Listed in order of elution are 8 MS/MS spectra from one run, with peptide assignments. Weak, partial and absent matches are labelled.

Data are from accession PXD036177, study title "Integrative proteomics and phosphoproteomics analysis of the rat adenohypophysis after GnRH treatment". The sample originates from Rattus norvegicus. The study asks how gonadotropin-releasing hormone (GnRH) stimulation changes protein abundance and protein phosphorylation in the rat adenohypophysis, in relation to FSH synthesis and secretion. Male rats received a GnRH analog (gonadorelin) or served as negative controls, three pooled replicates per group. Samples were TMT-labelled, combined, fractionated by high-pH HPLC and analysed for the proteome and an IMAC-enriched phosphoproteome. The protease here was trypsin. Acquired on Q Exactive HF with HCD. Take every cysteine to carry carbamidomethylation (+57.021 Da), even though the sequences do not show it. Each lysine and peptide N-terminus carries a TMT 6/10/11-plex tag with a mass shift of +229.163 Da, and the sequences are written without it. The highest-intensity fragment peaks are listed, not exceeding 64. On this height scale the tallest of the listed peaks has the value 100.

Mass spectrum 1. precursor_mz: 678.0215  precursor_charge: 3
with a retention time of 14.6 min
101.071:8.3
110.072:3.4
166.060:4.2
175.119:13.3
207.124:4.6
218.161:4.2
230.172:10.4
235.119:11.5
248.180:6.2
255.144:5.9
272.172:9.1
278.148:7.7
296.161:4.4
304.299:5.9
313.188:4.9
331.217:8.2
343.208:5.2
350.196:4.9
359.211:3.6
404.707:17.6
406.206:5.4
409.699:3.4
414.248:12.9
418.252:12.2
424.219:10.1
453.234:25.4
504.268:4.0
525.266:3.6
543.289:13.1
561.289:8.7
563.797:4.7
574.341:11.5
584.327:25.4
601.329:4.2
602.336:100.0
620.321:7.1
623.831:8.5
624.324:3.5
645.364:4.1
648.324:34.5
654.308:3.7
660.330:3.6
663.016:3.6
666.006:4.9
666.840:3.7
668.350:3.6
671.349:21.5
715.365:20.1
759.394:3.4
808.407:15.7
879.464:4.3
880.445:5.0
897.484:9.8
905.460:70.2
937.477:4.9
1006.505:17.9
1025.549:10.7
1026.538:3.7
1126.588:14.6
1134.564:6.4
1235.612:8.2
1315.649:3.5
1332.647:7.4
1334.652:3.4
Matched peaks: {"602.336": "b4", "905.460": "y8", "584.327": "b4-H2O", "453.234": "y8++", "671.349": "y6", "715.365": "y13++", "1006.505": "y9", "404.707": "y7++", "808.407": "y7", "1126.588": "b9", "175.119": "y1", "543.289": "y5", "414.248": "y4", "418.252": "b2", "235.119": "PH internal", "574.341": "a4", "1025.549": "b8", "230.172": "whole tag", "424.219": "PPTQ internal", "897.484": "b7", "272.172": "y2", "101.071": "Q immonium", "331.217": "b1", "1235.612": "y11", "278.148": "PPT-H2O internal", "1134.564": "y10", "255.144": "y2-NH3", "343.208": "y3", "880.445": "b15++", "207.124": "PH-CO internal", "296.161": "PPT internal", "666.840": "y12++", "525.266": "PPTQT internal", "1315.649": "y12-NH3", "110.072": "H immonium"}
Proposed peptide: TSPSPPTQTPHQEAAPR at M+1
Match confidence: 0.99
Close rivals: none
PTMs: only the fixed ones
Monoisotopic mass: 2030.0384 Da
Backbone bonds with an ion: 15 of 16
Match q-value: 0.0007

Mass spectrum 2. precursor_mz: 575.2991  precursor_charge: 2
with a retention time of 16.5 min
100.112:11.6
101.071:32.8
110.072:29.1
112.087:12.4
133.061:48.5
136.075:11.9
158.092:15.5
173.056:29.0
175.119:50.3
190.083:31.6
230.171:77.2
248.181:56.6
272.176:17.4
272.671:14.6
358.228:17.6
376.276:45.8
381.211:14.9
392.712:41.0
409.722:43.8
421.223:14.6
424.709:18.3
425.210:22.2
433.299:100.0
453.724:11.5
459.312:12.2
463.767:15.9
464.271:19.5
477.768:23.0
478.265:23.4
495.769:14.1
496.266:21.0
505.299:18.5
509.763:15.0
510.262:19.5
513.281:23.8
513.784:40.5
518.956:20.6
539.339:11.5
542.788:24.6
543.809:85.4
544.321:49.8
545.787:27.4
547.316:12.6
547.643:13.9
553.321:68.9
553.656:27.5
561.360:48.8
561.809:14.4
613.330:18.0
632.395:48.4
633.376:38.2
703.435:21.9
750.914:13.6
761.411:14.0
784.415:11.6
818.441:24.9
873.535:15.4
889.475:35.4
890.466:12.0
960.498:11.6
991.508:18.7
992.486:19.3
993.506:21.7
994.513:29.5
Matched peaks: {"230.171": "whole tag", "133.061": "y1", "889.475": "b6", "101.071": "Q immonium", "190.083": "y2", "173.056": "y2-NH3", "818.441": "b5", "505.299": "b2", "358.228": "b1", "761.411": "b4", "960.498": "b7"}
Proposed peptide: QFQQGAAGN
Match confidence: 0.90
Close rivals: none
PTMs: only the fixed ones
Monoisotopic mass: 1148.5777 Da
Precursor error: +5.1 ppm
Backbone bonds with an ion: 7 of 8
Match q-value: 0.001

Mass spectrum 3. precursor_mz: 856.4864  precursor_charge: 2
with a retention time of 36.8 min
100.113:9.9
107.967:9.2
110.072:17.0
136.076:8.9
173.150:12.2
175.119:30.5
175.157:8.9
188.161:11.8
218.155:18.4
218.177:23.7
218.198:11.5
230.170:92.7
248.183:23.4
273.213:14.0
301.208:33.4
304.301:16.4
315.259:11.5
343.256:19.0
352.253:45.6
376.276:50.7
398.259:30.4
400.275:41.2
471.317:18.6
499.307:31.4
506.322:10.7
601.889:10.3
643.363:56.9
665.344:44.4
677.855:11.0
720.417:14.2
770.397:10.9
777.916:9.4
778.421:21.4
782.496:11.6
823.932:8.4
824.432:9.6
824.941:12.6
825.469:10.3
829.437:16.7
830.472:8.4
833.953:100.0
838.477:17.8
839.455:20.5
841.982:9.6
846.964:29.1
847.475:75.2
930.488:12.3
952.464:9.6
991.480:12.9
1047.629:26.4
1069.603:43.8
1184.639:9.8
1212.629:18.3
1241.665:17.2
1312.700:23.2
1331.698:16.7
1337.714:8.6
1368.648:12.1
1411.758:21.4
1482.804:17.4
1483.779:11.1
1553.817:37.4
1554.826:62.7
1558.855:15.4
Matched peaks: {"230.170": "whole tag", "847.475": "precursor-H2O++", "643.363": "b5", "376.276": "y1", "1069.603": "y8", "400.275": "b2", "301.208": "b1", "1312.700": "y11", "1411.758": "y12", "471.317": "b3", "1241.665": "y10", "273.213": "a1", "1184.639": "y9", "952.464": "b8"}
Proposed peptide: AVAGDASESALLK with a sodium ion in place of a proton (+21.982 Da) (unlocalised)
Match confidence: 0.90
Close rivals: none

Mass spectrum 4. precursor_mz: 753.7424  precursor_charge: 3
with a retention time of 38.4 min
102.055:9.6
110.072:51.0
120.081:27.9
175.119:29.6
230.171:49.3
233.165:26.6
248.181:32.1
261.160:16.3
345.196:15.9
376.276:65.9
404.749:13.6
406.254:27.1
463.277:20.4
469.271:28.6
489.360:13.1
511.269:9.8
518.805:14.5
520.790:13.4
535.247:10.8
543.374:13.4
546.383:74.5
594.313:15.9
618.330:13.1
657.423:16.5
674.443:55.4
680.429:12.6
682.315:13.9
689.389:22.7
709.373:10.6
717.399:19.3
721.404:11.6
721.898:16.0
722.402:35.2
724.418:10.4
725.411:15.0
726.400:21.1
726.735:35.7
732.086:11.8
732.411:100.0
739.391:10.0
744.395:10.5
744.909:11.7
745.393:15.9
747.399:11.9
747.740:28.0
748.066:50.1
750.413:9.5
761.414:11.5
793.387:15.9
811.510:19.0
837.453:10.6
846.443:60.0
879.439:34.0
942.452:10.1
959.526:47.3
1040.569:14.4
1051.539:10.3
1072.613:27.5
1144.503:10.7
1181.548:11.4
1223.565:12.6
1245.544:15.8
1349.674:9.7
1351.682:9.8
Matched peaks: {"732.411": "precursor-CH4SO+++", "546.383": "y3", "376.276": "y1", "846.443": "b6", "674.443": "y4", "110.072": "H immonium", "748.066": "precursor-NH3+++", "230.171": "whole tag", "959.526": "b7", "747.740": "precursor-H2O+++", "1072.613": "b8", "406.254": "y5++", "463.277": "y6++", "717.399": "b5", "811.510": "y5", "657.423": "y4-NH3", "793.387": "b12++", "345.196": "b1", "594.313": "y8++", "1040.569": "y7", "520.790": "y7++", "489.360": "y2", "618.330": "b4", "102.055": "E immonium"}
Proposed peptide: DVSSVELLM[+15.9949]N[+0.9840]NHQGIK
Match confidence: 0.75
Close rivals: DVSSVELLM[+15.9949]NN[+0.9840]HQGIK, probability 0.25
Positional isomers that this scan does not fully resolve.

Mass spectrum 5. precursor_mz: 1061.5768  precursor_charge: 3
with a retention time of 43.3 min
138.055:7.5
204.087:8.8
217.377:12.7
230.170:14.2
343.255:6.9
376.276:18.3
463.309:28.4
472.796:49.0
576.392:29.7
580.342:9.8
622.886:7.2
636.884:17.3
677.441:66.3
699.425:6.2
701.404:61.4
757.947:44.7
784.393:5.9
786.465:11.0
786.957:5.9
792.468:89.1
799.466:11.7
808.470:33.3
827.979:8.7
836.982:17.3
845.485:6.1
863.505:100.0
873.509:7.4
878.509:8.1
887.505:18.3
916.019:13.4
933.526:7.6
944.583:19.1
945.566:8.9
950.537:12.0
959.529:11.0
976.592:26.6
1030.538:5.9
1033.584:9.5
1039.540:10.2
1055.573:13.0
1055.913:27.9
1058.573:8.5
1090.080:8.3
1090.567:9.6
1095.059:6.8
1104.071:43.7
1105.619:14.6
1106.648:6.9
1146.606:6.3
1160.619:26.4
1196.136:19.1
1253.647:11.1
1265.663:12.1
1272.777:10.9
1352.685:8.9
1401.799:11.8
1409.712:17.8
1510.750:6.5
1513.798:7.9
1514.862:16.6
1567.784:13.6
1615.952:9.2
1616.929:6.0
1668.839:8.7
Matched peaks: {"863.505": "y6", "792.468": "y5", "677.441": "y4", "701.404": "b9++", "472.796": "b4++", "757.947": "b10++", "1104.071": "b17++", "808.470": "b11++", "576.392": "y3", "463.309": "y2", "1055.913": "precursor-NH3+++", "976.592": "y7", "1160.619": "b18++", "1196.136": "b19++", "944.583": "b4", "376.276": "y1", "887.505": "b13++", "1409.712": "y11", "836.982": "b12++", "636.884": "b8++", "1105.619": "y8", "230.170": "whole tag", "1567.784": "y13", "916.019": "b14++", "1055.573": "precursor-H2O+++", "1265.663": "y9", "950.537": "b15-H2O++", "1401.799": "b9", "799.466": "b11-H2O++", "1253.647": "b20++", "959.529": "b15++", "1039.540": "b16++", "580.342": "b7++", "1615.952": "b11", "1352.685": "y10", "1668.839": "y14", "827.979": "b12-H2O++", "878.509": "b13-H2O++", "343.255": "b1", "1095.059": "b17-H2O++", "1510.750": "y12", "845.485": "y6-H2O", "1030.538": "b16-H2O++", "784.393": "y13++"}
Proposed peptide: IKEDGTGIELTGTGSCEIAN[+0.9840]TLSK
Match confidence: 0.99
Close rivals: none
PTMs: deamidation on N20
Monoisotopic mass: 3181.6997 Da
Precursor error: +2.8 ppm
Backbone bonds with an ion: 19 of 23
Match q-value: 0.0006

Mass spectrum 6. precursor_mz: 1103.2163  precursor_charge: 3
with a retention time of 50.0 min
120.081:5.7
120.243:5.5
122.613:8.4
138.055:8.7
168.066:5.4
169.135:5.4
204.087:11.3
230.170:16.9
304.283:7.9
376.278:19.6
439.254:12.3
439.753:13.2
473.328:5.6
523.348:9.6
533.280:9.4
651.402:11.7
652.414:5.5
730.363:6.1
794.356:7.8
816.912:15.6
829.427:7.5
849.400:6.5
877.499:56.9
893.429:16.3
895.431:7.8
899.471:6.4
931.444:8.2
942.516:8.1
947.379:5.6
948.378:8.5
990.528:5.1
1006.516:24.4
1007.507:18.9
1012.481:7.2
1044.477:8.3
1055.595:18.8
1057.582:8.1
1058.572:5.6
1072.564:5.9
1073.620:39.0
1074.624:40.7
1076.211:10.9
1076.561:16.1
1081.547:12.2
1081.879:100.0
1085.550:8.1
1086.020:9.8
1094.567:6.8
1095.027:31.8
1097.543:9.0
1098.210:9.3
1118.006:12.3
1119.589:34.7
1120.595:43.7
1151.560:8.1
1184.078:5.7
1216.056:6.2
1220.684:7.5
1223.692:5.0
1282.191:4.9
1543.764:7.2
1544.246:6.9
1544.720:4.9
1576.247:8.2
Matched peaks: {"1081.879": "precursor-CH4SO+++", "877.499": "y5", "1120.595": "b8 isotope", "1074.624": "y7 isotope", "1073.620": "y7", "1119.589": "b8", "1095.027": "y17++", "1006.516": "b7", "376.278": "y1", "1055.595": "y7-H2O", "230.170": "whole tag", "893.429": "b6", "816.912": "y11++", "439.753": "y5++ isotope", "439.254": "y5++", "651.402": "y3", "1086.020": "y17-H2O++", "523.348": "y2", "533.280": "b3", "1097.543": "precursor-NH3+++", "931.444": "y14++", "942.516": "b7-CH4SO", "1151.560": "y18++", "794.356": "b5", "829.427": "b6-CH4SO", "1220.684": "y8", "1543.764": "b13-NH3", "730.363": "b5-CH4SO", "120.081": "F immonium"}
Proposed peptide: SSEM[+15.9949]NVLIPTEGGDFNEFPVPEQFK with a sodium ion in place of a proton (+21.982 Da); the site is not settled
Match confidence: 0.90
Close rivals: none
Organism: Rattus norvegicus

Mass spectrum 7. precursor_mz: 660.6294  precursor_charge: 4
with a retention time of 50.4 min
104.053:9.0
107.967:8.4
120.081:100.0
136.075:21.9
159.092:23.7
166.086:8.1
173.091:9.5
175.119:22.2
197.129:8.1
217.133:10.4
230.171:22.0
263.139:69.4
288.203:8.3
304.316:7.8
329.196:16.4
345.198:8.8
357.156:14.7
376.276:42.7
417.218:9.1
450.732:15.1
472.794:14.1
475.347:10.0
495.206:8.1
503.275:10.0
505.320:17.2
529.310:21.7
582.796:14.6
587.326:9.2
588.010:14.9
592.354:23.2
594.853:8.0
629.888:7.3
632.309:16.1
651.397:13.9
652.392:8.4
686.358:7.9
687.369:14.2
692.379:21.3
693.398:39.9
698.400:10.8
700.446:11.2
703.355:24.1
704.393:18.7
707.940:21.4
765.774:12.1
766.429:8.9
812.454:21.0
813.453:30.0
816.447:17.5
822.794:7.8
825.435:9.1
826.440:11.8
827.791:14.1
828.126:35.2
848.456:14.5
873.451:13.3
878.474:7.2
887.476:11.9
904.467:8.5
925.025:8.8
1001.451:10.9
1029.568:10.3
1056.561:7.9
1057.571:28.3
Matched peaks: {"120.081": "F immonium", "175.119": "y1", "230.171": "whole tag", "136.075": "Y immonium", "529.310": "y5", "707.940": "b8++", "692.379": "y6", "329.196": "y3", "848.456": "y15++", "472.794": "b4++", "651.397": "b7++", "765.774": "y18+++", "587.326": "b3", "345.198": "b1", "925.025": "b12++", "594.853": "b6++", "878.474": "y8"}
Proposed peptide: DLEKPFLLPVESVYSIPGR, carrying a sodium ion in place of a proton (+21.982 Da) at an undetermined site
Match confidence: 0.90
Close rivals: none

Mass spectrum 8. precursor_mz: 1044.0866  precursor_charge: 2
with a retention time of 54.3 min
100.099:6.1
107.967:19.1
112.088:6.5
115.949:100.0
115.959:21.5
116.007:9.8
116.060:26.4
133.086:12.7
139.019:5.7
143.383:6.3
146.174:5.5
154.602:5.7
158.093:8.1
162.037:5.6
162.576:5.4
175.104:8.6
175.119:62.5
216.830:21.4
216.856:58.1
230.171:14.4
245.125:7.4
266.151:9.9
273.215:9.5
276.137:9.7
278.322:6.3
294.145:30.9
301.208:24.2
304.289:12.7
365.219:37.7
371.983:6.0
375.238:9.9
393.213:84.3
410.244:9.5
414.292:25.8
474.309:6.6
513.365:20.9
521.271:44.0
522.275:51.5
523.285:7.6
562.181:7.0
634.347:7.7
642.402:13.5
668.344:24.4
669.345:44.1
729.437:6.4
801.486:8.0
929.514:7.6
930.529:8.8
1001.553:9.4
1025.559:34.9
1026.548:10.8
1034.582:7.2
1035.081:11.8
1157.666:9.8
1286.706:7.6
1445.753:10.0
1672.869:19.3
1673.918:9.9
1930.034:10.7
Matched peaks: {"175.119": "y1", "1025.559": "b8-H2O", "414.292": "b2", "301.208": "b1", "513.365": "b3", "1672.869": "y15", "230.171": "whole tag", "642.402": "b4", "1035.081": "precursor-NH3++", "1026.548": "b8-NH3", "1157.666": "y10", "273.215": "a1", "930.529": "y8", "158.093": "y1-NH3", "801.486": "y7", "929.514": "b7", "1286.706": "y11", "1034.582": "precursor-H2O++", "474.309": "y4", "112.088": "R-NH3 immonium", "729.437": "b5"}
Proposed peptide: AIVESAENLEEVVSVLR at M+1
Match confidence: 0.99
Close rivals: none
PTMs: only the fixed ones
Monoisotopic mass: 2085.1520 Da
Backbone bonds with an ion: 11 of 16
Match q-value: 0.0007